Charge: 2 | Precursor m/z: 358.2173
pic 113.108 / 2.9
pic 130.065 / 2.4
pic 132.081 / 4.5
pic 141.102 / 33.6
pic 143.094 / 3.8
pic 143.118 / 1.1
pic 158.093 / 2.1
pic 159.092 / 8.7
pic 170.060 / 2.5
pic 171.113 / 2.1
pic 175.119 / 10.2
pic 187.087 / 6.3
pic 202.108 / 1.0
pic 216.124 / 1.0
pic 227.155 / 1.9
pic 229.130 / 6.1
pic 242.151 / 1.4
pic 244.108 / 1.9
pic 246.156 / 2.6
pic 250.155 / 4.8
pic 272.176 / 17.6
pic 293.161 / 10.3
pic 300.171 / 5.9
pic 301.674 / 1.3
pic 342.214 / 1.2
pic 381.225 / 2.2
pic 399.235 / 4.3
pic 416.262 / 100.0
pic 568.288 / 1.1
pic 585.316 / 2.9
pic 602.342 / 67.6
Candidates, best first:
1. IWGLAR (confidence 90%)
Mods: none
Calculated mass: 714.4177 Da
Precursor error: +3.3 ppm
Intensity explained: 78%
Backbone bonds with an ion: 4 of 5
Measured neutral mass: 714.420 Da
Residues whose order the peaks leave open: G3-L4
Explained peaks: 175.119 -> y1, 246.156 -> y2, 416.262 -> y4, 602.342 -> y5, 301.674 -> y5++, 300.171 -> b2, 158.093 -> y1-NH3, 229.130 -> y2-NH3, 342.214 -> y3-NH3, 399.235 -> y4-NH3, 585.316 -> y5-NH3, 293.161 -> y5-NH3++, 272.176 -> a2, 143.118 -> GL-CO internal, 171.113 -> GL internal, 242.151 -> GLA internal, 244.108 -> WG internal, 159.092 -> Imm-W

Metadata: organism=Homo sapiens. Digestion was done with trypsin. The peptide ions were fragmented by HCD.